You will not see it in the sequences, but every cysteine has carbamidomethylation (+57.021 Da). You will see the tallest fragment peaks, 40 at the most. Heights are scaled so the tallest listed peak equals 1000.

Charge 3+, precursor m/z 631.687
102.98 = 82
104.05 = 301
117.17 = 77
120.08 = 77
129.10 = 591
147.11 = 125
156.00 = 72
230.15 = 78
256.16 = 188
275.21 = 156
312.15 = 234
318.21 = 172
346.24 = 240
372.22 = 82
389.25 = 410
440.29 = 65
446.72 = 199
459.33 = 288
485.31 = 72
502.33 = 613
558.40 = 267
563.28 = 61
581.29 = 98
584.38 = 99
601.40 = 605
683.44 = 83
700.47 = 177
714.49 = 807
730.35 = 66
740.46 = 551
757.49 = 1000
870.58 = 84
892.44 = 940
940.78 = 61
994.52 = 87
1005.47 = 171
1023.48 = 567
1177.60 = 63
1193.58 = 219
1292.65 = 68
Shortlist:
* TKYTSPVDMLGVVLAK(+43.01)K: 90%
Mods: carbamylation on K16
Calculated monoisotopic mass: 1892.0441 Da
Peaks accounted for: 147.11 = y1, 318.21 = y2, 389.25 = y3, 502.33 = y4, 601.40 = y5, 700.47 = y6, 757.49 = y7, 870.58 = y8, 230.15 = b2, 581.29 = b5, 892.44 = b8, 446.72 = b8²⁺, 1023.48 = b9, 1193.58 = b11, 1292.65 = b12, 129.10 = y1-H2O, 372.22 = y3-NH3, 485.31 = y4-NH3, 584.38 = y5-NH3, 683.44 = y6-NH3, 740.46 = y7-NH3, 563.28 = b5-H2O, 1005.47 = b9-H2O, 256.16 = int. GVV, 312.15 = int. PVD, 104.05 = M immonium

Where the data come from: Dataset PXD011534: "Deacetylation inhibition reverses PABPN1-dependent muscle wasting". Taxonomy: Mus musculus. The study asks how reduced PABPN1 levels cause muscle wasting by comparing proteome and acetylome of mouse muscles expressing shRNA against PABPN1 with control muscles. Acetylated peptides were enriched with anti-acetyl-lysine beads and analysed alongside total proteomes. Conditions of this sample: genotype: PABPN1 knockdown (shRNA); extract: acetyl-lysine peptide enrichment. The enzyme used for digestion was trypsin. Instrument = Q Exactive.